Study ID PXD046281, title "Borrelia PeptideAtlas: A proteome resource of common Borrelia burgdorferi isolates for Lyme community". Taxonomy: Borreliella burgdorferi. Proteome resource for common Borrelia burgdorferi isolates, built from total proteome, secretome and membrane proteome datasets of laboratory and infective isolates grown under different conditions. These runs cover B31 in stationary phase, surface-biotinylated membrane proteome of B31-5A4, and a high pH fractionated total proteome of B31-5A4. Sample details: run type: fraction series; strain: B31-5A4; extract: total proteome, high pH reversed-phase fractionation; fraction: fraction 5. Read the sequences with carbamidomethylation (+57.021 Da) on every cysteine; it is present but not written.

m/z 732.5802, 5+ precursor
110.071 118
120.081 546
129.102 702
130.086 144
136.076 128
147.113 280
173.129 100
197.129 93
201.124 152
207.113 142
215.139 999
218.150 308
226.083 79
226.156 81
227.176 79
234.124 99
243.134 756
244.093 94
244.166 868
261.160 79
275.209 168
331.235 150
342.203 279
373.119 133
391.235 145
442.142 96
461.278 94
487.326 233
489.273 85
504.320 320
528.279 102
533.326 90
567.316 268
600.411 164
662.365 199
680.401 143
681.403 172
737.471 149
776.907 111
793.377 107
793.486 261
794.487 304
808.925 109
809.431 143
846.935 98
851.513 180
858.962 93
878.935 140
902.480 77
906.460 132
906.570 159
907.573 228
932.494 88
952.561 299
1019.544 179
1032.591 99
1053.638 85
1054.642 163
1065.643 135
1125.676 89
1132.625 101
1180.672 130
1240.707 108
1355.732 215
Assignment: unknown
Neutral mass: 3657.865 Da